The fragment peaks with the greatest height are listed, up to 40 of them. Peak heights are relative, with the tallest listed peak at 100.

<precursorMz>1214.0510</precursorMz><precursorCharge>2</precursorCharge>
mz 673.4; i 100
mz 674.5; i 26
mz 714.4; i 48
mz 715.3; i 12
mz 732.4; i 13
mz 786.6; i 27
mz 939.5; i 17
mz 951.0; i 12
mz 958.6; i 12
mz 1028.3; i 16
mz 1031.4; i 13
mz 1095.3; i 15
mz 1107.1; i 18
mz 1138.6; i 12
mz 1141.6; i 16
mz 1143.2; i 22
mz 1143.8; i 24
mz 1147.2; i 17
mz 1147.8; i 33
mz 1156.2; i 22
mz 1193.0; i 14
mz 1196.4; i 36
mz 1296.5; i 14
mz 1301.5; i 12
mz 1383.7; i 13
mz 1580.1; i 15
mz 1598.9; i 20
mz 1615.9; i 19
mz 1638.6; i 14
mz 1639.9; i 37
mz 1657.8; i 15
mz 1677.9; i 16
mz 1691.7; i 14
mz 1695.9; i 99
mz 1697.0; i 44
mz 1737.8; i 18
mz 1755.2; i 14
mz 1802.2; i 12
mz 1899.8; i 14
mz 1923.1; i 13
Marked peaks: 673.4 is y7 | 674.5 is y7 iso1 | 714.4 is b9-H2O | 715.3 is b9-H2O iso1 | 732.4 is b9 | 786.6 is y8 | 939.5 is b12-H2O | 1143.2 is y26^2 | 1296.5 is y14 | 1301.5 is b16-H3PO4 | 1383.7 is y15 | 1598.9 is y18 | 1677.9 is y19-H2O | 1695.9 is y19 | 1697.0 is y19 iso1 | 1899.8 is y21 | 1923.1 is b23
Candidate: AAGSGALGM[+15.9949]PGASSTS[+79.9663]GGGALPAASATR
Est. probability: 60%
Also possible: AAGSGALGM[+15.9949]PGASST[+79.9663]SGGGALPAASATR 15%; AAGSGALGM[+15.9949]PGASS[+79.9663]TSGGGALPAASATR 10%; anything else 15%
The doubt is over which residue is modified.

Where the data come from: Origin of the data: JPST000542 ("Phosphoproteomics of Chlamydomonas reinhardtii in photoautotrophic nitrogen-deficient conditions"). Sample conditions: organism: Chlamydomonas reinhardtii; material: cells; genotype: tar1-1 mutant; medium: photoautotrophic, nitrogen-deficient, air with 5% CO2. Enzyme used for proteolysis: trypsin. Source instrument: LTQ Orbitrap. Expect fragment mass errors of up to 0.5 m/z.